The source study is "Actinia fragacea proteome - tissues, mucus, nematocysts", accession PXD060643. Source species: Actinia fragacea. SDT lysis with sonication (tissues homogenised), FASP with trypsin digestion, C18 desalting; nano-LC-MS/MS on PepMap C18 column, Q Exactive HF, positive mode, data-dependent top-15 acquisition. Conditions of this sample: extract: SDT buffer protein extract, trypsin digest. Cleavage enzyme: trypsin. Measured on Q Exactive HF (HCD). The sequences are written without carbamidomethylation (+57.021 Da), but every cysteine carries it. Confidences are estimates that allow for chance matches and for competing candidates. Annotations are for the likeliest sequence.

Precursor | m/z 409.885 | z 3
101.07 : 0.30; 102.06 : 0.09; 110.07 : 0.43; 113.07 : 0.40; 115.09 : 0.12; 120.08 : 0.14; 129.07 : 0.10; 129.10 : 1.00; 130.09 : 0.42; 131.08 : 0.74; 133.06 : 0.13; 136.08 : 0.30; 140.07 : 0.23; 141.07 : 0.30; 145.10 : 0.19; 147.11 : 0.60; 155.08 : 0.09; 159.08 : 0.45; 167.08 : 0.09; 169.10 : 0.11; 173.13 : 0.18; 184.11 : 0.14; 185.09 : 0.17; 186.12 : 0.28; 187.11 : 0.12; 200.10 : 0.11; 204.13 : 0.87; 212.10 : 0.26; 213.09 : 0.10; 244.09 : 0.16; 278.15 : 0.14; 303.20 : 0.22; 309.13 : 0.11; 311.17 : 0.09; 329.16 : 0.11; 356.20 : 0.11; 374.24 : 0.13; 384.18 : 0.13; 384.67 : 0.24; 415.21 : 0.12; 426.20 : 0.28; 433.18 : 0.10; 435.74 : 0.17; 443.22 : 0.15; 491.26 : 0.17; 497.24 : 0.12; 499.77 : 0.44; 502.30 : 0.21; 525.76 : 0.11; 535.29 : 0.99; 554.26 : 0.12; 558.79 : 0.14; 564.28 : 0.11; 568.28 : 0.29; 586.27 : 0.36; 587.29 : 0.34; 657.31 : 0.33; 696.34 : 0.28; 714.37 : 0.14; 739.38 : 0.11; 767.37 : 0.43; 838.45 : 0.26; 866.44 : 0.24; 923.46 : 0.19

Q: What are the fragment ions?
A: y(1)-H2O at 129.10, y(11)^2+ at 535.29, y(2) at 204.13, a(2) at 131.08, y(1) at 147.11, b(2) at 159.08, y(10)^2+ at 499.77, y(1)-NH3 at 130.09, immonium Q at 101.07, b(2)-H2O at 141.07, y(2)-H2O at 186.12, b(3)-H2O at 212.10, y(3) at 303.20, y(6) at 502.30, y(9)^2+ at 435.74, y(10)-NH3^2+ at 491.26, internal N(deam)GA at 244.09, y(8) at 714.37, y(4) at 374.24, y(2)-NH3 at 187.11, b(5)-NH3 at 497.24, internal GAA at 200.10, internal AQR at 356.20

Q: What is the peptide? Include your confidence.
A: GTAQRPN(deam)GAAVGK [secure]

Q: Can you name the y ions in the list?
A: y1, y2, y3, y4, y6, y8, y9, y10 and y11.